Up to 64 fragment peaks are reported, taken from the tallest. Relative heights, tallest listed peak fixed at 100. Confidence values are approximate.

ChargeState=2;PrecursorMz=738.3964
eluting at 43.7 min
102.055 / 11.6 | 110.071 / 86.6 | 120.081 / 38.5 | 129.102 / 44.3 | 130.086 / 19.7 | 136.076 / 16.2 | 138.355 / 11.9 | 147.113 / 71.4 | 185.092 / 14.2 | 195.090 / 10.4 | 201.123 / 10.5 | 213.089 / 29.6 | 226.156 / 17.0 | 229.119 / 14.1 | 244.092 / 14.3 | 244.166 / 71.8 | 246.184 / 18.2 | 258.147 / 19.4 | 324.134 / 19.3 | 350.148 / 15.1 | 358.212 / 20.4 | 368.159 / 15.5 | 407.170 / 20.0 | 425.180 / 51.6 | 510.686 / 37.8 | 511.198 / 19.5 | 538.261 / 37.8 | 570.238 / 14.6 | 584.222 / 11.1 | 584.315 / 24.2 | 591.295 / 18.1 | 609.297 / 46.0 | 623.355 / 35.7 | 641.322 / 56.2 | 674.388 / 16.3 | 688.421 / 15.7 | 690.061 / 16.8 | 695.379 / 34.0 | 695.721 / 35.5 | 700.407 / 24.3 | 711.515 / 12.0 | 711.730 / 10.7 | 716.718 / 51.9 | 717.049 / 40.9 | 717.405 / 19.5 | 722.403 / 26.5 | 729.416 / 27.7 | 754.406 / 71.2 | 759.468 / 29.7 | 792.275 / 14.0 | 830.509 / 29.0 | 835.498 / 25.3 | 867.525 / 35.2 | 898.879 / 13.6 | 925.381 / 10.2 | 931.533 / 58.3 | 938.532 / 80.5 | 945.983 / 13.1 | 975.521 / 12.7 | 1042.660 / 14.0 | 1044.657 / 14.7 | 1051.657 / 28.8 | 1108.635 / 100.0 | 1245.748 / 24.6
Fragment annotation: a1+ = 102.055 | immonium H = 110.071 | y1-H2O+ = 129.102 | y1-NH3+ = 130.086 | y1+ = 147.113 | int. HG = 195.090 | b2-H2O+ = 213.089 | y2-H2O+ = 226.156 | int. EN = 244.092 | y2+ = 244.166 | b3-H2O+ = 350.148 | y3+ = 358.212 | b3+ = 368.159 | b4-H2O+ = 407.170 | b4+ = 425.180 | b5+ = 538.261 | y5+ = 584.315 | b6-H2O+ = 591.295 | b6+ = 609.297 | y12++ = 623.355 | y6+ = 641.322 | y7+ = 754.406 | y9+ = 938.532 | y11+ = 1108.635
Top candidate: [Acetyl]-STHGLAILGPENPK, probability 99%
Mods: acetylation on the N-terminus
Calculated monoisotopic mass: 1474.7780 Da
Share of listed intensity explained: 52%
Bonds covered: 11 of 13
Organism: Homo sapiens
Order taken from the database: S1-T2, P10-E11

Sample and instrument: This sample is of Homo sapiens origin. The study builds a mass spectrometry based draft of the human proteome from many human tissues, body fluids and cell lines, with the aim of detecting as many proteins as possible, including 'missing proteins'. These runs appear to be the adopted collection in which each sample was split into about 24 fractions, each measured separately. The enzyme used for digestion was trypsin. Fragmented using HCD.